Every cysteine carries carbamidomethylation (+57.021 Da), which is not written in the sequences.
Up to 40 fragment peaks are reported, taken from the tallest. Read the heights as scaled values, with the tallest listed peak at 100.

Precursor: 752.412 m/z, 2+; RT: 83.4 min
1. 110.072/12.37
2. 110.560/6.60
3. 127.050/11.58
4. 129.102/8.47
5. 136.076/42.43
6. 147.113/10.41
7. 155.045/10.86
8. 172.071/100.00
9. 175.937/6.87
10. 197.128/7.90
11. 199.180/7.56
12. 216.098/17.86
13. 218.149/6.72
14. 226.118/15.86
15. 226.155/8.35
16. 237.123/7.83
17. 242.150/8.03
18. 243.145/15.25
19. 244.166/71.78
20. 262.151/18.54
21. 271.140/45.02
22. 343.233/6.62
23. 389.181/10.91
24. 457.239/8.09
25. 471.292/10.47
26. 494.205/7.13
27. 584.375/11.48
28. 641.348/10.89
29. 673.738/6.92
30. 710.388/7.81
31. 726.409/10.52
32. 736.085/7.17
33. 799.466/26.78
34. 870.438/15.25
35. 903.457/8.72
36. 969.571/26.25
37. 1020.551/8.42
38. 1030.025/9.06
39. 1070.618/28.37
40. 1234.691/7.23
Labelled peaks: b2 = 172.071, y2 = 244.166, b3 = 271.140, Y immonium = 136.076, y10 = 1070.618, y7 = 799.466, y9 = 969.571, internal SQ = 216.098, a3 = 243.145, y5 = 584.375, b2-NH3 = 155.045, y4 = 471.292, y1 = 147.113, y1-H2O = 129.102, y2-H2O = 226.155, internal SQIQ = 457.239, internal QI = 242.150, internal VP = 197.128, y3 = 343.233
Peptide: GNVYTGISQIQVPK
Match probability: 0.99
Modifications: none
Formula: C67H110N18O21
Theoretical neutral mass: 1502.8093 Da
Protein match: Ig-like domain-containing protein (A0A671USN8)
Residues: 195-208
Taxon: Sparus aurata
Order not shown by the fragments: G1-N2, G6-I7, S8-Q9

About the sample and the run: The specimen is from Sparus aurata. Conditions of this sample: material: liver; trial: net handling; time: 45 days. The proteins underwent trypsin digestion. The mass spectrometer used for acquisition was Q Exactive.